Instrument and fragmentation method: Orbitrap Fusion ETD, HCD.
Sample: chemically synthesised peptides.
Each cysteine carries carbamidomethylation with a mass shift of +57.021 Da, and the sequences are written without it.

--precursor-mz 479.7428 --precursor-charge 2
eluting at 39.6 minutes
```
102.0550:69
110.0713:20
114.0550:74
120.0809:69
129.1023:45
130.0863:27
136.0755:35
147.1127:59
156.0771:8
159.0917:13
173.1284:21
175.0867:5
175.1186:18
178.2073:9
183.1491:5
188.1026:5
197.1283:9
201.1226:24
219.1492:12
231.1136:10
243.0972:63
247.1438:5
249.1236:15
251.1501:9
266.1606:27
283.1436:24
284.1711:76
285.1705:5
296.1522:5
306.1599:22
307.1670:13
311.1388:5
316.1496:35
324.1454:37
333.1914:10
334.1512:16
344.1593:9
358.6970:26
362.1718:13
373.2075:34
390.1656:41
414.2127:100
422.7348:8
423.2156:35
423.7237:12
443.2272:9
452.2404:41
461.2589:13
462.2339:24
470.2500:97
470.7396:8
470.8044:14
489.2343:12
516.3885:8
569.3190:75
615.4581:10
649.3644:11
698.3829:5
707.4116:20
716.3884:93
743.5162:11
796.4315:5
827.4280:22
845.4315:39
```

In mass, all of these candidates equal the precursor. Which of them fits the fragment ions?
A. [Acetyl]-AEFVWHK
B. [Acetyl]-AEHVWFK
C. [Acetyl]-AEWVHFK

The answer is A.

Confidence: 90%
Interpreted peaks:
| m/z | ion |
|---|---|
| 147.1127 | y1 +K |
| 284.1711 | y2 +H |
| 470.2500 | y3 +W |
| 569.3190 | y4 +V |
| 716.3884 | y5 +F |
| 358.6970 | y5++ |
| 845.4315 | y6 +E |
| 423.2156 | y6++ |
| 114.0550 | b1 +[Acetyl]-A |
| 243.0972 | b2 +E |
| 390.1656 | b3 +F |
| 489.2343 | b4 +V |
| 129.1023 | y1-H2O |
| 130.0863 | y1-NH3 |
| 266.1606 | y2-H2O |
| 452.2404 | y3-H2O |
| 414.2127 | y6-H2O++ |
| 362.1718 | a3 |
| 470.7396 | p-H2O++ |
| 219.1492 | int(FV-CO) |
| 247.1438 | int(FV) |
| 296.1522 | int(WH-CO) |
| 324.1454 | int(WH) |
| 102.0550 | imm. E |
| 110.0713 | imm. H |
| 120.0809 | imm. F |
| 159.0917 | imm. W |